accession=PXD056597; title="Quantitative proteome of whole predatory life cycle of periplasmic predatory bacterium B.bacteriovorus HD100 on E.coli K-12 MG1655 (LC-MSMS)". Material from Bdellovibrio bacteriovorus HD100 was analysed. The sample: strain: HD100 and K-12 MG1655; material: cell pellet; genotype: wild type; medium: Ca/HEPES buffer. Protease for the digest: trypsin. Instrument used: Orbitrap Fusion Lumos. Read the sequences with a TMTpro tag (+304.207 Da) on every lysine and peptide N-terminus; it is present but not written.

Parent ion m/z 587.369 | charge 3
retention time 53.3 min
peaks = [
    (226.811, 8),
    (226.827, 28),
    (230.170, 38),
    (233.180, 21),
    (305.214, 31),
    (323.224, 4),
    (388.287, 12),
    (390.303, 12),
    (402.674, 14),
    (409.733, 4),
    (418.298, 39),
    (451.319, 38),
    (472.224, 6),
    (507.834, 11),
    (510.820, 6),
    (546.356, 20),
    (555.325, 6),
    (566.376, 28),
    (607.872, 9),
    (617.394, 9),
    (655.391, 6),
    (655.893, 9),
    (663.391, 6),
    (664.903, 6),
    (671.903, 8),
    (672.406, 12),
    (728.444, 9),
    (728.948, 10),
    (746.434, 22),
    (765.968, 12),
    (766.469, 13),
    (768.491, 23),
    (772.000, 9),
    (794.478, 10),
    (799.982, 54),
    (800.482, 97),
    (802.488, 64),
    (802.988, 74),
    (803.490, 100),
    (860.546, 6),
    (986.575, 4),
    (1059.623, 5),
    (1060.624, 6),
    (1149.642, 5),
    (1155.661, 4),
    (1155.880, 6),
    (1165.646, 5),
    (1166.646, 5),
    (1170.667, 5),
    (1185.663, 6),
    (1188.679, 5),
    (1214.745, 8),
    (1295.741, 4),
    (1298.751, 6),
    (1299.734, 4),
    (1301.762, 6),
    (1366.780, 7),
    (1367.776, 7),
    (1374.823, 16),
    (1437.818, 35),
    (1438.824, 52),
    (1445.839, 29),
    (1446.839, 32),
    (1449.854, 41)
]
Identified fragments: 451.319 (y1 +K), 507.834 (y3^2 +MK), 1214.745 (y5 +AE), 607.872 (y5^2), 671.903 (y6^2 +Q), 418.298 (b1 +L), 546.356 (b2 +Q), 617.394 (b3 +A), 746.434 (b4 +E), 655.391 (b6^2 +MK), 663.391 (y6-NH3^2), 390.303 (a1), 305.214 (intact tag), 655.893 (b6^2 isotope), 672.406 (y6^2 isotope)
Peptide matches:
1. LQAEMKK: 0.98
Mods: only the fixed ones; Theoretical neutral mass: 1759.0848 Da; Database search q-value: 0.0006; Protein: 4-hydroxy-tetrahydrodipicolinate synthase (dapA, Q6MRM9); Observed mass: 1759.085 Da